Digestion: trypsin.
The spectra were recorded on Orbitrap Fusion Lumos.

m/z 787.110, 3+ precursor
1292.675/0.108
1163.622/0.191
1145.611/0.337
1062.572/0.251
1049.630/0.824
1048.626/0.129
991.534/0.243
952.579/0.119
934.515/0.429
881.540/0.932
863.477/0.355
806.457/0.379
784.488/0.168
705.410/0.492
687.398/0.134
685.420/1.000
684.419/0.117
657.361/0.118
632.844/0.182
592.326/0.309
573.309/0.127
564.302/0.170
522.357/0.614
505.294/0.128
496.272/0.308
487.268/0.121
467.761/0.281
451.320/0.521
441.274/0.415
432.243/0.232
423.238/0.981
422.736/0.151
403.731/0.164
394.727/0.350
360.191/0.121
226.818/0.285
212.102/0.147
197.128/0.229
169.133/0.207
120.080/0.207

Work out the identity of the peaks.
451.320 y_1 +K[TMTpro], 522.357 y_2 +A, 685.420 y_3 +Y, 784.488 y_4 +V, 881.540 y_5 +P, 441.274 y_5^2, 952.579 y_6 +A, 1049.630 y_7 +P, 505.294 b_2 +[TMTpro]-EA, 592.326 b_3 +S, 705.410 b_4 +L, 806.457 b_5 +T, 863.477 b_6 +G, 934.515 b_7 +A, 991.534 b_8 +G, 1062.572 b_9 +A, 1163.622 b_10 +T, 687.398 b_4-H2O, 1145.611 b_10-H2O, 1292.675 b_11-H2O, 169.133 PV-CO internal, 197.128 PV internal, 360.191 PVY internal, 120.080 Imm-F

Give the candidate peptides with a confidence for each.
[TMTpro]-EASLTGAGATFPAPVYAK[TMTpro]
ID confidence: 99%

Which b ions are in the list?
b2, b3, b4, b5, b6, b7, b8, b9 and b10.